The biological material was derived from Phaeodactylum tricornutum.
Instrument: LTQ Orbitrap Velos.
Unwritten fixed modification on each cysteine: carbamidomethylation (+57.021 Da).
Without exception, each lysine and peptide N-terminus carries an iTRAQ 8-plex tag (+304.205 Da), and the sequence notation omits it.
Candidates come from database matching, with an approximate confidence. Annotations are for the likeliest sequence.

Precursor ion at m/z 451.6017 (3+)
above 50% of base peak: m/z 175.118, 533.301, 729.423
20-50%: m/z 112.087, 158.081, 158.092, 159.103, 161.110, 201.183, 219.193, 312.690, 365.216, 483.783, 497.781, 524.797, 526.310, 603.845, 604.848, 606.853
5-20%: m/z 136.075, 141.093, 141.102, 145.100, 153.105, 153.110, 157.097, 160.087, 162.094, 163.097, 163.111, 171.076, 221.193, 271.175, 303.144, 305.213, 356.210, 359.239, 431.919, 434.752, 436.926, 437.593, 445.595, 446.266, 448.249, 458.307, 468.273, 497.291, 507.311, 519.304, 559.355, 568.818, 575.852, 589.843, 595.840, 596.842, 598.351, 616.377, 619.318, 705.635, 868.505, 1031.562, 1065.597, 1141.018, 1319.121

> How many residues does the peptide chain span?
Peptide length = 9 residues.

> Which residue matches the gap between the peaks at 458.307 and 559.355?
Subtraction gives 101.048, which matches the residue mass of threonine (T) (101.048).

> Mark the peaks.
175.118 (y1 +R), 359.239 (y3 +AL), 458.307 (y4 +V), 559.355 (y5 +T), 616.377 (y6 +G), 729.423 (y7 +P[+15.9949]), 365.216 (y7(2+)), 468.273 (b1 +Y), 312.690 (b2(2+) +R), 448.249 (b5(2+) +P[+15.9949]GT), 497.781 (b6(2+) +V), 1065.597 (b7 +A), 533.301 (b7(2+)), 589.843 (b8(2+) +L), 158.092 (y1-NH3), 271.175 (y2-NH3), 356.210 (y7-H2O(2+)), 868.505 (y8-NH3), 434.752 (y8-NH3(2+)), 445.595 (precursor-H2O(3+)), 171.076 (int(P[+15.9949]G)), 112.087 (imm R-NH3), 136.075 (imm Y), 305.213 (cleaved tag)

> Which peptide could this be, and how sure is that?
YRP[+15.9949]GTVALR
Confidence: 99%